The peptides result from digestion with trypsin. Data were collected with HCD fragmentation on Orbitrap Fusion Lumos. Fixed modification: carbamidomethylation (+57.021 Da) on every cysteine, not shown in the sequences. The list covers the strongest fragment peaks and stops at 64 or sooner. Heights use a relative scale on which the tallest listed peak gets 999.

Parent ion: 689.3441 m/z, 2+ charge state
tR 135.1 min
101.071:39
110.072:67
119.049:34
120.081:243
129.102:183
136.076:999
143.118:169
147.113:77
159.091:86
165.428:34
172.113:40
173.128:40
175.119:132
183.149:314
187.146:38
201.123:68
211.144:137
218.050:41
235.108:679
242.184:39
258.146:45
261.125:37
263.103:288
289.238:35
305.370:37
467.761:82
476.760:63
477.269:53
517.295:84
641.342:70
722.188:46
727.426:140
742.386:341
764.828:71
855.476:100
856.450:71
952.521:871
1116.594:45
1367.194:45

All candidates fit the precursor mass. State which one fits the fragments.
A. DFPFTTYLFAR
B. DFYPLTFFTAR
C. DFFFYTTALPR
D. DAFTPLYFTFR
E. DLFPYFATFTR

DFYPLTFFTAR, option B. For the b and y ions, the match counts are 2 for A, 7 for B, 2 for C, 1 for D and 2 for E.

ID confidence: 0.99
Peak identities:
  120.081 imm F
  136.076 imm Y
  175.119 y1
  183.149 internal PL-CO
  211.144 internal PL
  235.108 a2
  261.125 internal YP
  263.103 b2
  467.761 y8-H2O^2+
  476.760 y8^2+
  641.342 y5
  742.386 y6
  855.476 y7
  952.521 y8